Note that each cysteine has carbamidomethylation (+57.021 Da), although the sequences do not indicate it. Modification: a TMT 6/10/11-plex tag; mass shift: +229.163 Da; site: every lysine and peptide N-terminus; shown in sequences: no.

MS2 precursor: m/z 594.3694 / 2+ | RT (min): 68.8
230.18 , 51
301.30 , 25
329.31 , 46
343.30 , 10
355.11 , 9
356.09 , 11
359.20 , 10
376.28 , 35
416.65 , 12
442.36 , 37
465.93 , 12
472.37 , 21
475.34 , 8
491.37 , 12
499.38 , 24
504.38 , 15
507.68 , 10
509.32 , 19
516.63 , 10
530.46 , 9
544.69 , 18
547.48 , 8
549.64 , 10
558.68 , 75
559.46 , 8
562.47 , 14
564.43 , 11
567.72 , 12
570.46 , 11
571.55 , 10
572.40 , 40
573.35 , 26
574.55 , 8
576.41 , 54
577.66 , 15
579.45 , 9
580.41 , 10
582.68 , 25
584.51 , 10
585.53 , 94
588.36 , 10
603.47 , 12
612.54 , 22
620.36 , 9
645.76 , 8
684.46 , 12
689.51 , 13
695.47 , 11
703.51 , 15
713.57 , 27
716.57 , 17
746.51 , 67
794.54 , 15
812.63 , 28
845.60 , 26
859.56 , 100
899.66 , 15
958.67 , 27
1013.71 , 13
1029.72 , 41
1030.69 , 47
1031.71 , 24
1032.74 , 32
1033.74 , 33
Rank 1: VLGITVSGGR
Assignment confidence: almost certain
PTMs: only the fixed ones; Theoretical neutral mass: 1186.7237 Da; Explained intensity: 44%; Protein match: Mitogen-activated protein kinase-binding protein 1 (MAPKBP1, O60336); Location: 44-53; Order not fixed by the main ion series: none
Labelled peaks:
230.18 , 51 [?]
301.30 , 25 [a1]
329.31 , 46 [b1]
343.30 , 10 [?]
355.11 , 9 [?]
356.09 , 11 [?]
359.20 , 10 [y4-17]
376.28 , 35 [y4]
416.65 , 12 [?]
442.36 , 37 [b2]
465.93 , 12 [?]
472.37 , 21 [?]
475.34 , 8 [y5]
491.37 , 12 [?]
499.38 , 24 [b3]
504.38 , 15 [?]
507.68 , 10 [?]
509.32 , 19 [?]
516.63 , 10 [?]
530.46 , 9 [?]
544.69 , 18 [?]
547.48 , 8 [?]
549.64 , 10 [?]
558.68 , 75 [?]
559.46 , 8 [?]
562.47 , 14 [?]
564.43 , 11 [?]
567.72 , 12 [?]
570.46 , 11 [?]
571.55 , 10 [?]
572.40 , 40 [?]
573.35 , 26 [?]
574.55 , 8 [?]
576.41 , 54 [y6]
577.66 , 15 [?]
579.45 , 9 [?]
580.41 , 10 [?]
582.68 , 25 [?]
584.51 , 10 [a4]
585.53 , 94 [precursor-18^2]
588.36 , 10 [?]
603.47 , 12 [?]
612.54 , 22 [b4]
620.36 , 9 [?]
645.76 , 8 [?]
684.46 , 12 [?]
689.51 , 13 [y7]
695.47 , 11 [b5-18]
703.51 , 15 [?]
713.57 , 27 [b5]
716.57 , 17 [?]
746.51 , 67 [y8]
794.54 , 15 [b6-18]
812.63 , 28 [b6]
845.60 , 26 [?]
859.56 , 100 [y9]
899.66 , 15 [b7]
958.67 , 27 [?]
1013.71 , 13 [b9]
1029.72 , 41 [?]
1030.69 , 47 [?]
1031.71 , 24 [?]
1032.74 , 32 [?]
1033.74 , 33 [?]

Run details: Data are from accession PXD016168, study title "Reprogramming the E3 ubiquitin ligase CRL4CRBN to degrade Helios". Origin (species): Homo sapiens. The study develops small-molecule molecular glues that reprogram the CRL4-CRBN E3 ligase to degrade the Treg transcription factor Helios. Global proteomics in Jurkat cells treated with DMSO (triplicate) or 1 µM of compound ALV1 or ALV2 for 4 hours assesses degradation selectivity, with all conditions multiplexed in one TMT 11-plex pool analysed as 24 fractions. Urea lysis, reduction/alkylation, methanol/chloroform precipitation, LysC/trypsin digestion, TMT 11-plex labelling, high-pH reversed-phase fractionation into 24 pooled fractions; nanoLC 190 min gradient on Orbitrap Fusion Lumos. The sample: run type: fraction series; strain: Jurkat; material: cells; health: T-cell acute lymphoblastic leukemia cell line; time: 4 hours; tmt channels: vehicle (DMSO) x3, ALV1 1 µM, ALV2 1 µM; fraction: 11. Digestion: trypsin. Acquired on Orbitrap Fusion Lumos with CID. Fragments were measured at unit resolution, so match them within 0.5 m/z.